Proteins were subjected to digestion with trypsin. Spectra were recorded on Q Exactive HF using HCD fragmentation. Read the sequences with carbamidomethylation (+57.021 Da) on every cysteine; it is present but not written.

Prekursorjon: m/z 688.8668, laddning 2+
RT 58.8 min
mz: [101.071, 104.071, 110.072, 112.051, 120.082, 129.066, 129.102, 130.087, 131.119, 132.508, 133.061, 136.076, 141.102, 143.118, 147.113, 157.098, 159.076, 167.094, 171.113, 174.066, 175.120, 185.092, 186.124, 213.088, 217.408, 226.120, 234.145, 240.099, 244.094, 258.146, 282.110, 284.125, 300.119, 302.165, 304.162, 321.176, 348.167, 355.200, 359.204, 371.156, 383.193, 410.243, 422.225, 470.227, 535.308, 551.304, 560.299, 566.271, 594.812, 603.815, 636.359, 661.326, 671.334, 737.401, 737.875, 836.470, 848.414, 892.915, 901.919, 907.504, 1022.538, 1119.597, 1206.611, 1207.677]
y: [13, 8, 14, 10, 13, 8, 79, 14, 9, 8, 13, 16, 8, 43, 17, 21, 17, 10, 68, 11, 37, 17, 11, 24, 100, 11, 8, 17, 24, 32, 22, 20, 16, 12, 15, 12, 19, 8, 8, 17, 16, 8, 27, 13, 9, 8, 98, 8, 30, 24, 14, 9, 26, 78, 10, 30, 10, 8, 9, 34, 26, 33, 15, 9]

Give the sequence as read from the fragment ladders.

Taking the precursor at m/z 688.8668 with its charge of 2+, we get a neutral mass of 1375.719 Da.

In the y series, reading runs from the C-terminus and begins at water plus a proton (19.018):
y1 147.113: +128.095 = K
y2 234.145: +87.032 = S
y3 321.176: +87.031 = S
y4 422.225: +101.049 = T
y5 535.308: +113.083 = L/I
y6 636.359: +101.051 = T
y7 737.401: +101.042 = T
y8 836.470: +99.069 = V
y9 907.504: +71.034 = A
y10 1022.538: +115.034 = D
y11 1119.597: +97.059 = P
y12 1206.611: +87.014 = S
Whole peptide (MH+) minus the last y ion: 170.12 = a mass that would fit A + V, or G + L/I

b series (read from the N-terminus; start 1.007, a proton):
b2 171.113: +170.106 = a mass that would fit A + V, or G + L/I
b3 258.146: +87.033 = S
b4 355.200: +97.054 = P
b5 470.227: +115.027 = D

Together the steps give {170.106}SPDAVTTLTSSK, with each open stretch written as its mass. Any L could be I.

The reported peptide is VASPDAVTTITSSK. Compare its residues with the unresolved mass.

170.106 = VA (calculated 170.106)
Calculated mass 1375.719 Da; observed 1375.719 Da.

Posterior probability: 99%
Peaks accounted for:
m/z 129.102: y1-H2O
m/z 130.087: y1-NH3
m/z 143.118: a2
m/z 147.113: y1
m/z 157.098: internal-SP-CO
m/z 159.076: internal-AS
m/z 171.113: b2
m/z 185.092: internal-SP
m/z 213.088: internal-PD
m/z 234.145: y2
m/z 258.146: b3
m/z 282.110: internal-SPD-H2O
m/z 284.125: internal-PDA
m/z 300.119: internal-SPD
m/z 321.176: y3
m/z 355.200: b4
m/z 371.156: internal-ASPD
m/z 383.193: internal-PDAV
m/z 422.225: y4
m/z 470.227: b5
m/z 535.308: y5
m/z 551.304: y11-H2O^2+
m/z 560.299: y11^2+
m/z 594.812: y12-H2O^2+
m/z 603.815: y12^2+
m/z 636.359: y6
m/z 737.401: y7
m/z 836.470: y8
m/z 907.504: y9
m/z 1022.538: y10
m/z 1119.597: y11
m/z 1206.611: y12